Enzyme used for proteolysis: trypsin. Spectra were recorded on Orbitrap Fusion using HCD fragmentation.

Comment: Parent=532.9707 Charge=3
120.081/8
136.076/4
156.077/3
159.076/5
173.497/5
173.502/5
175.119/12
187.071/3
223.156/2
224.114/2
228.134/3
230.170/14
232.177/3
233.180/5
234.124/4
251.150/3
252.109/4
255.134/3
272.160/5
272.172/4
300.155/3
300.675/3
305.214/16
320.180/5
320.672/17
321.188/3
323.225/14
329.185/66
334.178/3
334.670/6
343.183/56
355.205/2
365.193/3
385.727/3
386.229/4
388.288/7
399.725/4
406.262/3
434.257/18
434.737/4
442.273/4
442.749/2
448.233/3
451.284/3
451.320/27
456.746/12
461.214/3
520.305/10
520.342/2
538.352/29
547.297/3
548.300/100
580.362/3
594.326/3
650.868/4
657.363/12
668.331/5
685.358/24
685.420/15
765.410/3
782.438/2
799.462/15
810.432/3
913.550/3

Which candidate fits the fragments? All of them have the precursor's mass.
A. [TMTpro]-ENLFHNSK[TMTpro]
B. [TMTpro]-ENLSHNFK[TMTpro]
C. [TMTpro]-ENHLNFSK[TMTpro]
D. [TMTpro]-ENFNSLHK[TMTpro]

[TMTpro]-ENHLNFSK[TMTpro], option C. Matched b and y ions by option: 4 for A, 3 for B, 10 for C and 3 for D.

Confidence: firm, 99%
Ions assigned: 548.300 = b2, 343.183 = b3++, 538.352 = y2, 451.320 = y1, 685.358 = b3, 434.257 = b1, 305.214 = intact tag, 685.420 = y3, 799.462 = y4, 456.746 = b5++, 657.363 = a3, 520.305 = a2, 120.081 = imm. F, 334.670 = b3-NH3++, 668.331 = b3-NH3, 252.109 = NH internal, 399.725 = b4++, 448.233 = b5-NH3++, 365.193 = NHL internal, 228.134 = LN internal, 334.178 = b3-H2O++, 406.262 = a1, 251.150 = HL internal, 224.114 = NH-CO internal, 782.438 = y4-NH3, 520.342 = y2-H2O, 223.156 = HL-CO internal